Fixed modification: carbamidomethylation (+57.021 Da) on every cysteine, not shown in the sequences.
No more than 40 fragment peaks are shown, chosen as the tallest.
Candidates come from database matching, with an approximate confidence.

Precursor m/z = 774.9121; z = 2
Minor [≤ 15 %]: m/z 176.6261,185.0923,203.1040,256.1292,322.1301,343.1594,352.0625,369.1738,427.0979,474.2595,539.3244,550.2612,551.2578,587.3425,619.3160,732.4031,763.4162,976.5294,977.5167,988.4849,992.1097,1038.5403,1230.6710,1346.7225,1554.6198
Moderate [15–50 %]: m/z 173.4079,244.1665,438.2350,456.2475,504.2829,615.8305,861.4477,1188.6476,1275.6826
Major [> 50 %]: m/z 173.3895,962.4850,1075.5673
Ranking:
1) TTASLITQ(+0.98)LDPYPK, probability 99%
Chemical formula: C70H113N15O24; Precursor error: +0.9 ppm; Intensity explained: 62%; Bonds covered: 10 of 13; From protein: PhoU domain-containing protein (FEAC_14930, A0A0D8FUD1); Measured neutral mass: 1547.810 Da
Annotated peaks: y2 at 244.1665, y4 at 504.2829, y5 at 619.3160, y6 at 732.4031, y7 at 861.4477, y8 at 962.4850, y9 at 1075.5673, y10 at 1188.6476, y11 at 1275.6826, y12 at 1346.7225, b2 at 203.1040, b5 at 474.2595, b6 at 587.3425, b2-H2O at 185.0923, b3-H2O at 256.1292, b4-H2O at 343.1594, b5-H2O at 456.2475

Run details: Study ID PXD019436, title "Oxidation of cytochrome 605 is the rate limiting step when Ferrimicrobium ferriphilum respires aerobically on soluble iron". Species sampled: Ferrimicrobium acidiphilum DSM 19497. Cleavage enzyme: trypsin. Fragment spectra were generated by HCD and measured on Orbitrap Fusion.